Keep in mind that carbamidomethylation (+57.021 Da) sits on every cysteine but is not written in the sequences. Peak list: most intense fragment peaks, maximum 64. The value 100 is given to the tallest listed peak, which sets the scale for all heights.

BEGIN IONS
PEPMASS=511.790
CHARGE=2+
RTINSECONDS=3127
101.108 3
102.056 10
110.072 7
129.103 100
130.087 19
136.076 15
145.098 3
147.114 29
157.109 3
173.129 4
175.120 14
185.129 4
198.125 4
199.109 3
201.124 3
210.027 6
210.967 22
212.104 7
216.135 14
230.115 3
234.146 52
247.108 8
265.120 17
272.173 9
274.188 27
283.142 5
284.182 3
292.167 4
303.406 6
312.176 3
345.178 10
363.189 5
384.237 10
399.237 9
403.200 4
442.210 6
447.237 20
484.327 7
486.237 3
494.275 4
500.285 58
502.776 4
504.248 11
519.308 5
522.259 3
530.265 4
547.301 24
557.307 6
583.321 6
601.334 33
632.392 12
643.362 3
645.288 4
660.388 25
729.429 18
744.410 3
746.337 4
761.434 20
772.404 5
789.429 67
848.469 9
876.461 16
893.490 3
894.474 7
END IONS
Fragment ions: y1 +K = 147.114, y2 +S = 234.146, y3 +E = 363.189, b3 +RVQ = 384.237, b4 +Y = 547.301, b5 +L = 660.388, b6 +E = 789.429, b7 +S = 876.461, y1-H2O = 129.103, y1-NH3 = 130.087, y2-H2O = 216.135, y3-H2O = 345.178, b5-NH3 = 643.362, b6-NH3 = 772.404, a4 = 519.308, a5 = 632.392, a6 = 761.434, a7 = 848.469, immonium K = 101.108, immonium E = 102.056, immonium Y = 136.076
Best match: RVQYLESK
Chance of being right: 0.99
Formula: C45H75N13O14
Calculated mass: 1021.5556 Da
Source protein: GH07286p (Dmel\CG13850, Q9VD14)
Protein positions: 549-556
Organism: Drosophila melanogaster
Order not fixed by the main ion series: R1-Q3
Apparently also in the isolation window: EYKTPEVR (2+, m/z 511.27): y1 = 175.120, y2 = 274.188, y4 = 500.285, b4 = 522.259, y5 = 601.334, y6 = 729.429

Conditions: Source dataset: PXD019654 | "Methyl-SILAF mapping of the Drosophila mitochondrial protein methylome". Organism: Drosophila melanogaster. The study maps mitochondrial protein methylation in Drosophila larvae using stable isotope labelling of amino acids in flies (methyl-SILAF) on holidic food. These runs appear to test whether folate species contribute methyl groups to proteins: larvae were fed heavy-labelled serine and total lysates were compared with a background run. The digestion used trypsin. Dissociation method: HCD.